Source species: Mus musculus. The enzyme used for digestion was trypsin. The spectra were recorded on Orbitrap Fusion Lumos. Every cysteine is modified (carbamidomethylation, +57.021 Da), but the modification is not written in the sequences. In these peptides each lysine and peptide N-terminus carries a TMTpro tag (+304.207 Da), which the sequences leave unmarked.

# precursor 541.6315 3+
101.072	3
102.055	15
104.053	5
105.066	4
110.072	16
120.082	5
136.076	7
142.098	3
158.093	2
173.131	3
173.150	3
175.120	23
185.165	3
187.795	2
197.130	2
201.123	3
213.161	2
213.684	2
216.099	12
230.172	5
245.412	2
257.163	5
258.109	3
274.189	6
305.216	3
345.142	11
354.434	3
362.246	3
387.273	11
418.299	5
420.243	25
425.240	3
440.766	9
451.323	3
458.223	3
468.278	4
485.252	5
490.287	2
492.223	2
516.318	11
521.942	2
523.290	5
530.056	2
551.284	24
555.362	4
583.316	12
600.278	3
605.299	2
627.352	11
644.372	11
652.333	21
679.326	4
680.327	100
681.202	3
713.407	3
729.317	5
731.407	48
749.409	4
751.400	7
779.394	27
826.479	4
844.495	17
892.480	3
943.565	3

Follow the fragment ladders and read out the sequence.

The precursor sits at m/z 541.6315 with charge 3+, so the neutral mass is 1621.873 Da.

From the C-terminus, the y series, with water plus one proton (19.018) as its origin:
y1 175.120: +156.102 = R
y2 274.189: +99.069 = V
y3 387.273: +113.084 = L/I
y4 516.318: +129.045 = E
y5 644.372: +128.054 = Q
y6 731.407: +87.035 = S
y7 844.495: +113.088 = L/I
y8 943.565: +99.070 = V
The last y ion falls 679.31 short of MH+, which corresponds to an unread stretch

With a proton (1.007) as the starting point, the b ladder from the N-terminus reads:
b1 420.243: +419.236 = D with the terminal +304.21
b2 551.284: +131.041 = M
b3 680.327: +129.043 = E
b4 779.394: +99.067 = V
b5 892.480: +113.086 = L/I

Peptide match DMEVLSQEIVR; calc. mass 1621.867 Da. The mass differences alone cannot distinguish L from I.

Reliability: firm, 99%
Fragment assignments:
101.072  imm Q
102.055  imm E
104.053  imm M
158.093  y(1)-NH3
173.131  int LS-CO
175.120  y(1)
185.165  int VL-CO
201.123  int LS
213.161  int VL
216.099  int SQ
257.163  y(2)-NH3
258.109  int QE
274.189  y(2)
305.216  intact tag
345.142  int SQE
387.273  y(3)
420.243  b(1)
458.223  int LSQE
516.318  y(4)
523.290  a(2)
551.284  b(2)
627.352  y(5)-NH3
644.372  y(5)
652.333  a(3)
680.327  b(3)
731.407  y(6)
751.400  a(4)
779.394  b(4)
826.479  y(7)-H2O
844.495  y(7)
892.480  b(5)
943.565  y(8)